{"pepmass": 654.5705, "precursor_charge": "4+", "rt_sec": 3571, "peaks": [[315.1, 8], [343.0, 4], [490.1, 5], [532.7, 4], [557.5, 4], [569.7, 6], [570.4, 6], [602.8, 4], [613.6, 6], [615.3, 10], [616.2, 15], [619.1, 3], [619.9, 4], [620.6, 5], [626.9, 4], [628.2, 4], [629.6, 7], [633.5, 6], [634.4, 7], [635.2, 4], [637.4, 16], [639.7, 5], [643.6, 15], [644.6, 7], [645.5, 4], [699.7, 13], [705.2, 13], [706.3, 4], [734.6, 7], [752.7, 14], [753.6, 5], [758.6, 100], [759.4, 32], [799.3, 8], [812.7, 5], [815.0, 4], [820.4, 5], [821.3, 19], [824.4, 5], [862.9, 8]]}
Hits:
1. [Carbamidomethyl]-VWC[Carbamidomethyl]QFLQEGC[Carbamidomethyl]HPLVTSAVDRR | favoured
Observed mass: 2614.253 Da
Assigned peaks: 616.2 y5, 557.5 y10++, 734.6 y13++, 862.9 y15++, 705.2 y18+++, 758.6 y19+++, 343.0 b2, 315.1 a2

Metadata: The proteins underwent trypsin digestion. Fragmented using CID. Fragments were measured at unit resolution, so match them within 0.5 m/z.